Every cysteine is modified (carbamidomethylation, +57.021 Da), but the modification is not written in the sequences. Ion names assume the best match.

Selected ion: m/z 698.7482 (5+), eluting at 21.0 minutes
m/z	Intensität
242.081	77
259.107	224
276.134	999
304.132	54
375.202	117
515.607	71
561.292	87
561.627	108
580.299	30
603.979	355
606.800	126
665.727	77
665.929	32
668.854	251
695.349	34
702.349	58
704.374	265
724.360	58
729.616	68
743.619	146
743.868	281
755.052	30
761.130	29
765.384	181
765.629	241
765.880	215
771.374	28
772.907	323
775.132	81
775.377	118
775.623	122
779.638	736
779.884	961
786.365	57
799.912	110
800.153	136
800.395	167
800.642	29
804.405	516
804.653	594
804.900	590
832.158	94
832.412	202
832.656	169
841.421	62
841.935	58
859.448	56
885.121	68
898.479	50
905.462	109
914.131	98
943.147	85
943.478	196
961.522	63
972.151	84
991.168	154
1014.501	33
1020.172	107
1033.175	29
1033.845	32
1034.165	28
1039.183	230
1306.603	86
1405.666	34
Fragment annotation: 702.349 y6, 898.479 y8 +PV, 668.854 y12^2+, 704.374 y13^2+ +A, 772.907 y14^2+ +H, 515.607 y14^3+, 561.292 y15^3+ +H, 580.299 y16^3+ +G, 905.462 y17^2+ +A, 603.979 y17^3+, 755.052 y22^3+, 885.121 y25^3+ +YAR, 914.131 y26^3+ +S, 943.147 y27^3+ +S, 972.151 y28^3+ +S, 991.168 y29^3+ +G, 1020.172 y30^3+ +S, 1039.183 y31^3+ +G, 276.134 b2 +FQ, 375.202 b3 +V, 259.107 b2-NH3, 1306.603 b13-H2O, 695.349 p-NH3^5+, 561.627 y15^3+ M+1, 943.478 y27^3+ M+1
Suggested sequence: FQVGSGSSSYARPAVADAGHHAPARNPVAEQQAR - confident
Modifications: none
Precursor error: +0.0 ppm
Intensity explained: 39%
Backbone bonds with an ion: 17 of 33
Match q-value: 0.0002
Protein's organism: Caulobacter vibrioides
Neutral mass: 3488.705 Da
Stretches of unproven order: F1-Q2, Y10-R12, P13-D17, P23-N26, P27-V28, A29-R34

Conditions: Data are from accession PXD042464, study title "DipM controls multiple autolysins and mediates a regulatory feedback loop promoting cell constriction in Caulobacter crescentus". In terms of species, the sample is from Caulobacter vibrioides. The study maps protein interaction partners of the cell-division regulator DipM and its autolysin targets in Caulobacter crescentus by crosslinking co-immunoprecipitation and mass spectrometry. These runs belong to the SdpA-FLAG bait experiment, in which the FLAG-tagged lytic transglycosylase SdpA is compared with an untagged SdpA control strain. Formaldehyde-crosslinked cells grown in M2G with xylose were lysed (French press, Triton X-100), anti-FLAG magnetic bead pull-down, on-bead trypsin digestion, C18 cleanup, LC-MS/MS on Q Exactive Plus. Recorded for this sample: strain: NA1000 derivative; material: cells; extract: anti-FLAG co-immunoprecipitation after formaldehyde crosslinking. The protease here was trypsin. Instrument used: Q Exactive Plus. Fragmentation used: HCD.